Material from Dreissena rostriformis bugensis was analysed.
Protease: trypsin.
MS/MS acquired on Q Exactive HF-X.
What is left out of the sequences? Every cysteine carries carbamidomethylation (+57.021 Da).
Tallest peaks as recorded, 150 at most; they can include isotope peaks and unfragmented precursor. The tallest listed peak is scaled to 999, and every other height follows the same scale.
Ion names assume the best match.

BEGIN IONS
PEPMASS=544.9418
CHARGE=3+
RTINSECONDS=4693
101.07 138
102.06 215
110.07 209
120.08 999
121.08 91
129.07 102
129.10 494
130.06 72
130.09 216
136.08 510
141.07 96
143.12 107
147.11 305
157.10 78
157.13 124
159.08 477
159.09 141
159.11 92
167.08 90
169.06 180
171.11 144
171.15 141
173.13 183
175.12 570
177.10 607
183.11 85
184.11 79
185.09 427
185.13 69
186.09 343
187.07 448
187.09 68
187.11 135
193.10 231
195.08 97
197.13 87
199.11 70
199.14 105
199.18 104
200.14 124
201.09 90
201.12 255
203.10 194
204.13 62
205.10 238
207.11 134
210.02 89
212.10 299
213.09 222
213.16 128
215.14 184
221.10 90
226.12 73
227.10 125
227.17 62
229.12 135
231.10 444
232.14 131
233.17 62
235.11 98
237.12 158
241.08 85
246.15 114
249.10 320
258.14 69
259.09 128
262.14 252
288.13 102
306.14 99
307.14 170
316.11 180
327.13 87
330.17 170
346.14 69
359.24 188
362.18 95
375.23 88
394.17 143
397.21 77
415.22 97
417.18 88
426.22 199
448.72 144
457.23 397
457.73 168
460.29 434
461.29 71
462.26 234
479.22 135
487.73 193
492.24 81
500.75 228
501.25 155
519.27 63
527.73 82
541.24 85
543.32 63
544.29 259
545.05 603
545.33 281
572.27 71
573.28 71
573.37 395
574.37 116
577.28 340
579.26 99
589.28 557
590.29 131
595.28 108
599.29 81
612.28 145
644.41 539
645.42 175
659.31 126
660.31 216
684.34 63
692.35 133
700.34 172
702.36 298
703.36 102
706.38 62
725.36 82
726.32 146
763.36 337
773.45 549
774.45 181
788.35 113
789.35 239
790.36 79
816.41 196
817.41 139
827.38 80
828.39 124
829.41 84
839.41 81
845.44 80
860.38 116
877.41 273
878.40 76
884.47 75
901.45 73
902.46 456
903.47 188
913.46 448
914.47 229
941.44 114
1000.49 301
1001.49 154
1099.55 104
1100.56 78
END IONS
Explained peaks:
175.12 y1
426.22 y3
589.28 y4
702.36 y5
816.41 y6
913.46 y7
457.23 y7 2+
1000.49 y8
500.75 y8 2+
1099.55 y9
205.10 b2
306.14 b3
448.72 y7-NH3 2+
492.24 y8-NH3 2+
288.13 b3-H2O
417.18 b4-H2O
177.10 a2
330.17 int(TEV)
415.22 int(EVVS)
102.06 imm(E)
110.07 imm(H)
120.08 imm(F)
136.08 imm(Y)
121.08 imm(F) isotope
457.73 y7 2+ isotope
501.25 y8 2+ isotope
590.29 y4 isotope
703.36 y5 isotope
817.41 y6 isotope
914.47 y7 isotope
1100.56 y9 isotope
Peptide matches:
#1 GFTEVVSPNIYNHR	0.99
Modified residues: none
Chemical formula: C73H109N21O22
Theoretical neutral mass: 1631.8056 Da
Error: -1.2 ppm
Intensity explained: 29%
Cleavages seen: 10 of 13
Protein: threonine--tRNA ligase (DPMN_048285, A0A9D4DAY6)
Protein positions: 342-355
Neutral mass: 1631.804 Da